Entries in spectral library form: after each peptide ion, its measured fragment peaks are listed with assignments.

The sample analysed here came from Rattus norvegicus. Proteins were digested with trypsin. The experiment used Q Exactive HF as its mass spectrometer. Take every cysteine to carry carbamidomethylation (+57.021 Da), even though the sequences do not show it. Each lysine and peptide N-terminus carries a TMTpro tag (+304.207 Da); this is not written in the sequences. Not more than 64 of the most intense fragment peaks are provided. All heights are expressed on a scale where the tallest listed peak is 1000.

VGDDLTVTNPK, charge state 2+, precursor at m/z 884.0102
110.07 [35]
138.05 [193]
144.07 [25]
168.07 [36]
175.12 [24]
186.08 [31]
204.09 [100]
230.17 [154]
232.18 [42]
233.18 [76]
305.21 [173] <whole tag>
323.22 [59]
376.29 [72] <a1>
388.24 [26]
388.29 [77]
392.25 [27]
404.28 [223] <b1>
451.32 [174] <y1>
461.30 [45] <b2>
522.36 [22]
547.37 [29]
548.37 [900] <y2>
576.33 [169] <b3>
645.39 [30] <y3-NH3>
662.42 [180] <y3>
691.36 [348] <b4>
704.37 [36]
753.90 [32]
763.46 [286] <y4>
804.44 [187] <b5>
861.46 [31]
862.53 [82] <y5>
875.00 [57] <precursor-H2O²⁺>
877.50 [26] <a6>
887.48 [90] <b6-H2O>
905.49 [262] <b6>
960.53 [26]
960.64 [33]
963.58 [95] <y6>
976.56 [50] <a7>
986.55 [108] <b7-H2O>
1004.56 [194] <b7>
1059.51 [26]
1061.58 [31]
1062.52 [31]
1076.66 [74] <y7>
1087.60 [88] <b8-H2O>
1105.61 [163] <b8>
1191.68 [84] <y8>
1201.64 [92] <b9-H2O>
1206.61 [21]
1219.65 [345] <b9>
1363.74 [88] <y10>
1462.81 [31]
1478.80 [35]
1537.85 [30]
1588.85 [61]
1592.87 [114]
1605.87 [327]
1609.03 [37]
1609.89 [484]
1749.99 [84]
1766.15 [126]
1767.01 [1000] <precursor>
Estimated probability: 99%

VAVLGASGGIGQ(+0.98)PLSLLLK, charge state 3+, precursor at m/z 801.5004
120.08 [53]
136.08 [32]
143.12 [36] <internal-AV-CO>
171.11 [35] <internal-AV>
183.15 [194] <internal-PL-CO>
187.07 [43] <internal-GQ(+0.98)>
201.12 [39] <internal-LS>
202.08 [36] <internal-SGG>
211.14 [128] <internal-PL>
228.13 [30] <internal-GGI>
230.17 [58]
233.18 [45]
280.17 [245] <internal-PLS-H2O>
284.12 [46] <internal-GQ(+0.98)P>
298.18 [185] <internal-PLS>
305.21 [74] <whole tag>
348.26 [36]
365.25 [33]
376.29 [26] <a1>
383.26 [39]
388.29 [47]
393.25 [116]
404.28 [161] <b1>
411.26 [96] <internal-PLSL>
451.32 [843] <y1>
475.32 [187] <b2>
496.35 [46]
524.34 [69] <internal-PLSLL>
546.39 [50] <a3>
564.40 [873] <y2>
574.39 [498] <b3>
637.43 [27] <internal-PLSLLL>
677.49 [582] <y3>
687.47 [549] <b4>
744.49 [665] <b5>
787.54 [44] <a6>
790.57 [241] <y4>
815.53 [670] <b6>
874.57 [27] <a7>
877.60 [364] <y5>
884.55 [129] <b7-H2O>
902.56 [275] <b7>
941.57 [252] <b8-H2O>
950.45 [28]
959.58 [142] <b8>
990.69 [52] <y6>
998.59 [109] <b9-H2O>
1016.61 [1000] <b9>
1069.73 [50] <y7-H2O>
1087.74 [641] <y7>
1101.70 [71] <a10>
1129.69 [326] <b10>
1152.47 [28]
1168.70 [27] <b11-H2O>
1186.71 [173] <b11>
1216.78 [26] <y8>
1269.75 [30]
1273.81 [123] <y9>
1287.76 [92] <a12>
1297.74 [80] <b12-H2O>
1315.75 [628] <b12>
1441.64 [65]
1445.65 [80]
2245.30 [29]
Estimated probability: 99%